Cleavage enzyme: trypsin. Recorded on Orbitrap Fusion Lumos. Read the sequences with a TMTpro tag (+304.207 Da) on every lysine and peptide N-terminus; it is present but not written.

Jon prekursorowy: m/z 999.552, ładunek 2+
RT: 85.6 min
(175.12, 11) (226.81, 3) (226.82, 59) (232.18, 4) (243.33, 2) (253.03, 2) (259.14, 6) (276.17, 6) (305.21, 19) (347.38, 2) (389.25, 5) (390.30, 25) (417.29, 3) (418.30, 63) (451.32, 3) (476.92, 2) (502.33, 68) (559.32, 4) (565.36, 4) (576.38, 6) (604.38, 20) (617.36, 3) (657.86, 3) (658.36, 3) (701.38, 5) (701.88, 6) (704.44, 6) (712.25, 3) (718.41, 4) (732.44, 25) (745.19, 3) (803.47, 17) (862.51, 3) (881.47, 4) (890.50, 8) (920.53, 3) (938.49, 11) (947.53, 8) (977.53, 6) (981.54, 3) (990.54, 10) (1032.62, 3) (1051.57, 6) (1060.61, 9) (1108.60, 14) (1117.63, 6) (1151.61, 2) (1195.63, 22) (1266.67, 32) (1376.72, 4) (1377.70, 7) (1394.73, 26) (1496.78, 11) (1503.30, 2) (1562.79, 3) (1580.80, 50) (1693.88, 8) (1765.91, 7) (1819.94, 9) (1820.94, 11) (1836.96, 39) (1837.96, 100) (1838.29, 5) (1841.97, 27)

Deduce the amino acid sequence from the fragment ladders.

The precursor, m/z 999.552 with charge state 2+, has neutral mass 1997.089 Da.

y ions in order from the C-terminus, measured from water plus a proton (19.018):
y1 175.12: +156.10 = R
y2 276.17: +101.05 = T
y3 389.25: +113.08 = L/I
y4 502.33: +113.08 = L/I
y5 617.36: +115.03 = D
y6 718.41: +101.05 = T
y7 881.47: +163.06 = Y
y8 938.49: +57.02 = G
y9 1051.57: +113.08 = L/I
y10 1108.60: +57.03 = G
y11 1195.63: +87.03 = S
y12 1266.67: +71.04 = A
y13 1394.73: +128.06 = Q
y14 1580.80: +186.07 = W
End of the y ladder to MH+: 417.30 = L/I with the terminal +304.21

Beginning at a proton (1.007), read the b ions from the N-terminus:
b1 418.30: +417.29 = L/I with the terminal +304.21
b2 604.38: +186.08 = W
b3 732.44: +128.06 = Q
b4 803.47: +71.03 = A
b5 890.50: +87.03 = S
b6 947.53: +57.03 = G
b7 1060.61: +113.08 = L/I
b8 1117.63: +57.02 = G
b 1496.78: +379.15 = residues not identified by this step

Sequence matched: LWQASGLGYTDLITR (theoretical mass 1997.091 Da). Telling L from I takes more than these masses.

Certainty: 99%
Annotation:
502.33 y_4
418.30 b_1
1580.80 y_14
1266.67 y_12
1394.73 y_13
390.30 a_1
732.44 b_3
1195.63 y_11
604.38 b_2
305.21 cleaved tag
803.47 b_4
1108.60 y_10
938.49 y_8
1496.78 b_11
175.12 y_1
990.54 precursor-H2O^2
1060.61 b_7
947.53 b_6
890.50 b_5
1377.70 y_13-NH3
1117.63 b_8
276.17 y_2
576.38 a_2
704.44 a_3
259.14 y_2-NH3
1051.57 y_9
389.25 y_3
701.38 y_6-NH3
881.47 y_7
1376.72 y_13-H2O
718.41 y_6
1032.62 a_7
1562.79 y_14-H2O
617.36 y_5
862.51 a_5